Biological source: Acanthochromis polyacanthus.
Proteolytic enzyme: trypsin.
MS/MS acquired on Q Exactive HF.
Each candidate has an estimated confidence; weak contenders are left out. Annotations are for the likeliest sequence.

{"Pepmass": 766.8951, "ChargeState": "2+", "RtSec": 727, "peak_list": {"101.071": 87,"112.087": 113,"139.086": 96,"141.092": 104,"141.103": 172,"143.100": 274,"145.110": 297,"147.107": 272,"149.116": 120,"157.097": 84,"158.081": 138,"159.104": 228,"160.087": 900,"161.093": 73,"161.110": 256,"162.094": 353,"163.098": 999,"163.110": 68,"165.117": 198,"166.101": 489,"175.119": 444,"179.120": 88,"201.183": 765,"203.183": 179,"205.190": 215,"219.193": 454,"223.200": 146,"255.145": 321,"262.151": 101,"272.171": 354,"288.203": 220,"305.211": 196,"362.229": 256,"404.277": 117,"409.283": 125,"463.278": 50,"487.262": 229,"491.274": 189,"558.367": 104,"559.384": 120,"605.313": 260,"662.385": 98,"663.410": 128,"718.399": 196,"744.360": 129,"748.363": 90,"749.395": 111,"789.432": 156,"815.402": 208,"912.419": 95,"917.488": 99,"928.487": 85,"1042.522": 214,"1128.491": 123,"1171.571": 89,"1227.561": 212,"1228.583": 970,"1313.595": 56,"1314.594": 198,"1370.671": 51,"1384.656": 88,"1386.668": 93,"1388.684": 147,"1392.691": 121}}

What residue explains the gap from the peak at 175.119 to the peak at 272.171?
Taking the difference yields 97.052, in agreement with proline (P), residue mass 97.053.

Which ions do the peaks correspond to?
y1	175.12
y2	272.17
y4	487.26
y6	744.36
y7	815.40
y8	928.49
y9	1042.52
y10	1171.57
b1	362.23
b2	491.27
b3	605.31
b4	718.40
b5	789.43
b6	917.49
y2-NH3	255.15
a2	463.28
Imm-Q	101.07
Imm-R-NH3	112.09
cleaved tag	305.21

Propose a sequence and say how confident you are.
[+304.2054]-GENLAQESQPR (90%)

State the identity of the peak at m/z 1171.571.
The signal at m/z 1171.571 corresponds to y10, namely the last 10 residues (ENLAQESQPR), charge 1+.

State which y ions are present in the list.
y1, y2, y4, y6, y7, y8, y9 and y10.

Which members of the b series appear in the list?
b1, b2, b3, b4, b5 and b6.

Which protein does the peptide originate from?
Exocyst complex component Sec8 (A0A3Q1EQD3), residues 332 to 342.